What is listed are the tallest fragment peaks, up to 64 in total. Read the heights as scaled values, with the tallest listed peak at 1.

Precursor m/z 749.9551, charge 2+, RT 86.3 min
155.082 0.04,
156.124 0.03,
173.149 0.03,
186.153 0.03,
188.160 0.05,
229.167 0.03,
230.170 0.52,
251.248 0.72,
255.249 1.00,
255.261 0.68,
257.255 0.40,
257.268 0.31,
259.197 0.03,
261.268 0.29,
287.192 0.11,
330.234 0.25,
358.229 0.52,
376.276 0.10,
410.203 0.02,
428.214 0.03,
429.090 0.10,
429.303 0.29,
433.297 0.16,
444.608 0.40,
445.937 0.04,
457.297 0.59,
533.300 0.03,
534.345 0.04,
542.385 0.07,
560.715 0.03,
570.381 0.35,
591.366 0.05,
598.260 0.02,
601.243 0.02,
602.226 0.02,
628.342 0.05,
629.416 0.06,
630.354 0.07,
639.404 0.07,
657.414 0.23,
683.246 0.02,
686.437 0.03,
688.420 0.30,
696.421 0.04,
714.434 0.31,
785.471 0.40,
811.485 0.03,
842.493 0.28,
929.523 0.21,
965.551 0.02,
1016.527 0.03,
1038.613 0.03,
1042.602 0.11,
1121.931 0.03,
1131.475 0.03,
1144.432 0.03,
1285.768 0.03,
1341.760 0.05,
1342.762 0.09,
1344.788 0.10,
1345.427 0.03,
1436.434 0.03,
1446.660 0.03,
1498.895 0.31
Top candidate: (+229.16)-GAVLSGPPGTGK(+229.16), probability 0.99
Formula: C61[13C]8H117N15[15N]2O19
Calculated monoisotopic mass: 1497.8921 Da
Error: +2.4 ppm
Bonds covered: 11 of 11
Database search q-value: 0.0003
Organism: Cyprinodon variegatus
Observed mass: 1497.896 Da
Stretches of unproven order: none
Assignments:
| m/z | ion |
|---|---|
| 155.08 | internal GP |
| 230.17 | whole tag |
| 259.20 | a1 |
| 287.19 | b1 |
| 330.23 | a2 |
| 358.23 | b2 |
| 376.28 | y1 |
| 410.20 | internal PPGTG |
| 429.30 | a3 |
| 433.30 | y2 |
| 457.30 | b3 |
| 534.35 | y3 |
| 542.39 | a4 |
| 570.38 | b4 |
| 591.37 | y4 |
| 629.42 | a5 |
| 639.40 | b5-H2O |
| 657.41 | b5 |
| 686.44 | a6 |
| 688.42 | y5 |
| 696.42 | b6-H2O |
| 714.43 | b6 |
| 785.47 | y6 |
| 811.49 | b7 |
| 842.49 | y7 |
| 929.52 | y8 |
| 1042.60 | y9 |
| 1498.90 | parent |

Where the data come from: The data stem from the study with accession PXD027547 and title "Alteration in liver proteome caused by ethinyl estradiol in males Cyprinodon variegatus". The sample derives from Cyprinodon variegatus. The sample: run type: fraction series; material: liver; sex: male; TMT mix: 5 ethinyl estradiol 100 ng/L pools and 5 solvent control (DMSO) pools; time: 7 days exposure. The proteins were cleaved with trypsin. For these measurements the instrument was LTQ Orbitrap Elite.